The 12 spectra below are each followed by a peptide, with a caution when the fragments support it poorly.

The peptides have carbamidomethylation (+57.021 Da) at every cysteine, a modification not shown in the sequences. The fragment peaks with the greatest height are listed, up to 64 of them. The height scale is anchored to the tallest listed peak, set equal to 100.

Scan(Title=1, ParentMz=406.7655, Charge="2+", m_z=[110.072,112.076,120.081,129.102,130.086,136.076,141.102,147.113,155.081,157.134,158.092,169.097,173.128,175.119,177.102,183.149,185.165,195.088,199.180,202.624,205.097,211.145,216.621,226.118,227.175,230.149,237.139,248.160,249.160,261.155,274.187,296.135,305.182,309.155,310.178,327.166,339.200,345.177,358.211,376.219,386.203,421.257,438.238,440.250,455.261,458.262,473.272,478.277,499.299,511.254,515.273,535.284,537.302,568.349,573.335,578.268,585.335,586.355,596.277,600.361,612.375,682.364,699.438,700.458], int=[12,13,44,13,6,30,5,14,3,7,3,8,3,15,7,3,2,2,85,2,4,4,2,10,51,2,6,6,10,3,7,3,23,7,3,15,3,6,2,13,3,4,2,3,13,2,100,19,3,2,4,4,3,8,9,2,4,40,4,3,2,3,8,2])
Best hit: ILIPAGTK (prob. 0.98)
Calculated monoisotopic mass: 811.5167 Da
Precursor mass error: -0.4 ppm
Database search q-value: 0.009
Neutral mass: 811.516 Da
What each peak is: {"147.113": "y_1", "248.160": "y_2", "305.182": "y_3", "376.219": "y_4", "473.272": "y_5", "237.139": "y_5^2", "586.355": "y_6", "699.438": "y_7", "227.175": "b_2", "129.102": "y_1-18", "130.086": "y_1-17", "230.149": "y_2-18", "358.211": "y_4-18", "455.261": "y_5-18", "568.349": "y_6-18", "199.180": "a_2", "141.102": "internal PA-28", "169.097": "internal PA", "183.149": "internal IP-28", "211.145": "internal IP", "226.118": "internal PAG", "327.166": "internal PAGT", "339.200": "internal IPAG"}

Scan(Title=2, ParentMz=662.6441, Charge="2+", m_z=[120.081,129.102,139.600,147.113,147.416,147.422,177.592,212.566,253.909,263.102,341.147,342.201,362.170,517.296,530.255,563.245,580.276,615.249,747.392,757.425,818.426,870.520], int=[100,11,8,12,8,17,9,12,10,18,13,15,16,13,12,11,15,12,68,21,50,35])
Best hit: no peptide assigned
Neutral mass: 1323.274 Da

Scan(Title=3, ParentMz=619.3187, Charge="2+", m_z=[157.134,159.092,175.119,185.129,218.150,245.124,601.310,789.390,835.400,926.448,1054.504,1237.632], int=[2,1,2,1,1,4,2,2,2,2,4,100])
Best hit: not identified
Neutral mass: 1236.623 Da

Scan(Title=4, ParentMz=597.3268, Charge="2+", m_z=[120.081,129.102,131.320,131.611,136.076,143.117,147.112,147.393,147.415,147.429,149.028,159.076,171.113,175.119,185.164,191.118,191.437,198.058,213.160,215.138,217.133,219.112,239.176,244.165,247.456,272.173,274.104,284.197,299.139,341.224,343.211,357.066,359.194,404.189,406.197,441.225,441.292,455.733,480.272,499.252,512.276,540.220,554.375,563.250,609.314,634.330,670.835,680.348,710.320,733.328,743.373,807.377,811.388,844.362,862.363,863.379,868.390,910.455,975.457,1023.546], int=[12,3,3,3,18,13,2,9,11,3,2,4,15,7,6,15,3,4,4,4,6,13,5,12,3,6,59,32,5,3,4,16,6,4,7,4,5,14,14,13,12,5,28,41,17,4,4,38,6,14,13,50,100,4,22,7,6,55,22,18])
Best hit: no reliable match
Neutral mass: 1192.639 Da

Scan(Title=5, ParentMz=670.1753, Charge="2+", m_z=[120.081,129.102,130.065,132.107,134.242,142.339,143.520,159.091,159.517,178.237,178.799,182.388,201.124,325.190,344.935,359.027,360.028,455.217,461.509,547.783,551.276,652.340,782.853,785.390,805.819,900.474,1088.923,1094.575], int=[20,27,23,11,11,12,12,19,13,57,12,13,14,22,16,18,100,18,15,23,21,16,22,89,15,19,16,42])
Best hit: unidentified
Neutral mass: 1338.336 Da

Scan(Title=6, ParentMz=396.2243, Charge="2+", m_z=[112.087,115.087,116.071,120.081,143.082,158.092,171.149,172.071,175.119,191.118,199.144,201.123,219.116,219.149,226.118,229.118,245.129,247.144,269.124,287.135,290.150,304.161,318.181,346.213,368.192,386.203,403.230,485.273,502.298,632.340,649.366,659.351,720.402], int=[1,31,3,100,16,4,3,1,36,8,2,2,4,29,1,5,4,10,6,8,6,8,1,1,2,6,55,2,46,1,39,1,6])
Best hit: AAFVVER (prob. 0.95)
Calculated monoisotopic mass: 790.4337 Da
Precursor mass error: +0.4 ppm
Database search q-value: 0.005
Neutral mass: 790.434 Da
What each peak is: {"175.119": "y_1", "304.161": "y_2", "403.230": "y_3", "502.298": "y_4", "649.366": "y_5", "720.402": "y_6", "143.082": "b_2", "290.150": "b_3", "158.092": "y_1-17", "287.135": "y_2-17", "386.203": "y_3-17", "485.273": "y_4-17", "632.340": "y_5-17", "115.087": "a_2", "171.149": "internal VV-28", "199.144": "internal VV", "201.123": "internal VE-28", "219.149": "internal FV-28", "229.118": "internal VE", "247.144": "internal FV", "318.181": "internal AFV", "346.213": "internal FVV", "112.087": "Imm-R-17", "120.081": "Imm-F"}

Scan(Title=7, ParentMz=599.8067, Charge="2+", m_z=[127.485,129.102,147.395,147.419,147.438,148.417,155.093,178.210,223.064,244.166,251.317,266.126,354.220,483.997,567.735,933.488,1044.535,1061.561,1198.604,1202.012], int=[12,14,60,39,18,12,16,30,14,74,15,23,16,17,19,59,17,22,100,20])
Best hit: HQSLSAETTPK (prob. 0.85) / none of these (prob. 0.15)
Calculated monoisotopic mass: 1197.5990 Da
Precursor mass error: -0.1 ppm
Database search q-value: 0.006
Species: Trichoplusia ni
Neutral mass: 1197.599 Da
What each peak is: {"244.166": "y_2", "933.488": "y_9", "1061.561": "y_10", "266.126": "b_2", "129.102": "y_1-18", "1044.535": "y_10-17", "1198.604": "precursor"}

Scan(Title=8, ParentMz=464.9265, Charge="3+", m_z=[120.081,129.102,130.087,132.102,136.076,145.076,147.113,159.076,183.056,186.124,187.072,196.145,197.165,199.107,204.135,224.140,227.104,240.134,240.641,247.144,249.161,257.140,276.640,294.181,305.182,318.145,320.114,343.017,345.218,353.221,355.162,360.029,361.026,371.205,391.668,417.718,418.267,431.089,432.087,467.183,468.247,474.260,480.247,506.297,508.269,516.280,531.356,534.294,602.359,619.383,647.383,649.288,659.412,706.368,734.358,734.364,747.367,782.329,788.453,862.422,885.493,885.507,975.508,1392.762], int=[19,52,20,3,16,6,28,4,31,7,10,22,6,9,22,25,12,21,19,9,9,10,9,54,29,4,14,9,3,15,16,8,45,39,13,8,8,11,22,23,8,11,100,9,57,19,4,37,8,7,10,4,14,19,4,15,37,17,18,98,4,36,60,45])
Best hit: no peptide assigned
Neutral mass: 1391.758 Da

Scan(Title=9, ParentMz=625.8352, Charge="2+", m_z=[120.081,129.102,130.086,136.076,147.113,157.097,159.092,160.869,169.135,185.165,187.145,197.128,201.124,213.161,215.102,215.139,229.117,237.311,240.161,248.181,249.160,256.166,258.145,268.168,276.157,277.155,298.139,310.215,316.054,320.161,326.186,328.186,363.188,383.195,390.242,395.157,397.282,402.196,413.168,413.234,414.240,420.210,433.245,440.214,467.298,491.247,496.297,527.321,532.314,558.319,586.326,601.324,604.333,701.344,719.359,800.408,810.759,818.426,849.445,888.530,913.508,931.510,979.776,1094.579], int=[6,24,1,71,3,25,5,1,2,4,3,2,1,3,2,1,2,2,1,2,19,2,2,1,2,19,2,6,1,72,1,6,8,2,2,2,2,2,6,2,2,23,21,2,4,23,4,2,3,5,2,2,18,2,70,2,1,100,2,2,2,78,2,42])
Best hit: unknown
Neutral mass: 1249.656 Da

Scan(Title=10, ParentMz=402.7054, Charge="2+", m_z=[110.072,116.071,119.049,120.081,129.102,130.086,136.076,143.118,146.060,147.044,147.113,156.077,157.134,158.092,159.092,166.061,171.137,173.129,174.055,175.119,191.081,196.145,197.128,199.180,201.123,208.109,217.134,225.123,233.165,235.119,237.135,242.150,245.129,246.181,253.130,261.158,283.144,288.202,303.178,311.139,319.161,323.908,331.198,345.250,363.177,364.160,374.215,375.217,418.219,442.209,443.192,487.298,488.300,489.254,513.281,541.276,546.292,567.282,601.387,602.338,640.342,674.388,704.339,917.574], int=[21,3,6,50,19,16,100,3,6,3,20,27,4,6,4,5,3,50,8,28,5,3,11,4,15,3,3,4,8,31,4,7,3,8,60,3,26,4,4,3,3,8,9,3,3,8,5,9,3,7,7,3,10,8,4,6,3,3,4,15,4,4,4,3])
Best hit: none found
Neutral mass: 803.396 Da

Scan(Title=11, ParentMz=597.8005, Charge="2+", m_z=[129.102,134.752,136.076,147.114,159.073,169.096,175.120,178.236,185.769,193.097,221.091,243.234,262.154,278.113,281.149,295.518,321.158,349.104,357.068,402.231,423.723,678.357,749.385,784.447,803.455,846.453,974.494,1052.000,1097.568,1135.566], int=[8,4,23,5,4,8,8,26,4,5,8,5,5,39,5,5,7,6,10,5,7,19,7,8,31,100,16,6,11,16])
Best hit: GYGAPASPYGVR (prob. 0.85) / none of these (prob. 0.15)
Calculated monoisotopic mass: 1193.5829 Da
Precursor mass error: +2.9 ppm
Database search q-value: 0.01
Species: Trichoplusia ni
Neutral mass: 1193.586 Da
What each peak is: {"175.120": "y_1", "678.357": "y_6", "749.385": "y_7", "846.453": "y_8", "423.723": "y_8^2", "974.494": "y_10", "221.091": "b_2", "278.113": "b_3", "193.097": "a_2", "169.096": "internal AP", "136.076": "Imm-Y"}

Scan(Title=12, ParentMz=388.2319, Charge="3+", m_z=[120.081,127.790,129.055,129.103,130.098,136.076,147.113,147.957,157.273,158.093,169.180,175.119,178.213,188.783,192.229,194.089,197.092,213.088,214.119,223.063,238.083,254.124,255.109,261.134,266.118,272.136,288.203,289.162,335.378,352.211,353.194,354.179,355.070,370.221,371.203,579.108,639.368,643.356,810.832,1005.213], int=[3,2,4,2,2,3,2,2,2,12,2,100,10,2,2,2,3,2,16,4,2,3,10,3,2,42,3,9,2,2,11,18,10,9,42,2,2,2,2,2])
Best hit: no peptide assigned
Neutral mass: 1161.674 Da

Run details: Species in the dataset: Spodoptera frugiperda and Trichoplusia ni. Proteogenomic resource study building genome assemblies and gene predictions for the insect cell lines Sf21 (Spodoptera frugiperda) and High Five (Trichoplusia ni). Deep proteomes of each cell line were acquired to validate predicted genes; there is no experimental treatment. Proteins were digested with trypsin. Charge deconvolution was applied to those fragments whose charge was readable.